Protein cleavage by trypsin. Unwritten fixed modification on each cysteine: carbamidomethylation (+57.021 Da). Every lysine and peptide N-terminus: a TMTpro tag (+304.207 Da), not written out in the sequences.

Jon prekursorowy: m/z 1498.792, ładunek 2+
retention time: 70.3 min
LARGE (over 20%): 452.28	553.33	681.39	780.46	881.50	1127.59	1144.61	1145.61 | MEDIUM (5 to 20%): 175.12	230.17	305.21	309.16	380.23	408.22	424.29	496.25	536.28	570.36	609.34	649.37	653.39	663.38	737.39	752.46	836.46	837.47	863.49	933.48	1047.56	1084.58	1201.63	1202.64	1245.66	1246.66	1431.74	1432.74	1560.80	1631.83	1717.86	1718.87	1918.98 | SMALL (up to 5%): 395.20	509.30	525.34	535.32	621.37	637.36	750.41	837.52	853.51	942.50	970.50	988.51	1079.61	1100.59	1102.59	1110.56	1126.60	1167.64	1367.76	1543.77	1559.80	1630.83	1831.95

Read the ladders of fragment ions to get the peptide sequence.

Charge 2+ and m/z 1498.792 put the neutral mass of the precursor at 2995.569 Da.

In the y series, reading runs from the C-terminus and begins at water plus a proton (19.018):
y1 175.12: +156.10 = R
y3 395.20: +220.08 = perhaps G + Y (order unknown)
y4 496.25: +101.05 = T
y5 609.34: +113.09 = L/I
y6 737.39: +128.05 = Q
y7 836.46: +99.07 = V
y9 1047.56: +211.10 = perhaps N + P (order unknown)
y10 1144.61: +97.05 = P
y11 1245.66: +101.05 = T
y12 1431.74: +186.08 = W
y13 1559.80: +128.06 = Q
y14 1630.83: +71.03 = A
y15 1717.86: +87.03 = S
From the last y ion up to MH+: 1278.72 = an unread stretch

With a proton (1.007) as the starting point, the b ladder from the N-terminus reads:
b1 452.28: +451.27 = F with the terminal +304.21
b2 553.33: +101.05 = T
b3 681.39: +128.06 = Q
b4 780.46: +99.07 = V
b5 881.50: +101.04 = T
b7 1079.61: +198.11 = perhaps P + T (order unknown)

The complement of y 1717.86 lies 200.11 from b 1079.61: perhaps L/I + S, or T + V (order unknown)

What the steps support is FTQVT[gap 198.11][gap 200.11]SAQWTP[gap 211.10]VQLT[gap 220.08]R; they leave the rest open. I and L are not distinguished.

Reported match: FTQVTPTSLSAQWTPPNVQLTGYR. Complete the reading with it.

198.11 = PT (calculated 198.100)
200.11 = SL (calculated 200.116)
211.10 = PN (calculated 211.096)
220.08 = GY (calculated 220.085)
The peptide's calculated mass is 2995.573 Da.

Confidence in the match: very strong, 99%
Identified fragments:
y1: 175.12
y3: 395.20
y4: 496.25
y5: 609.34
y6: 737.39
y7: 836.46
y9: 1047.56
y10: 1144.61
y11: 1245.66
y12: 1431.74
y13: 1559.80
y14: 1630.83
y15: 1717.86
b1: 452.28
b2: 553.33
b3: 681.39
b4: 780.46
b5: 881.50
b7: 1079.61
y8-NH3: 933.48
y10-H2O: 1126.60
y10-NH3: 1127.59
b2-H2O: 535.32
b3-H2O: 663.38
b5-H2O: 863.49
a1: 424.29
a2: 525.34
a3: 653.39
a4: 752.46
a5: 853.51
PPN internal: 309.16
PPNV internal: 408.22
PPNVQ internal: 536.28
PPNVQL internal: 649.37
tag ion: 305.21
y10 isotope: 1145.61
y11 isotope: 1246.66
y12 isotope: 1432.74
y13 isotope: 1560.80
y14 isotope: 1631.83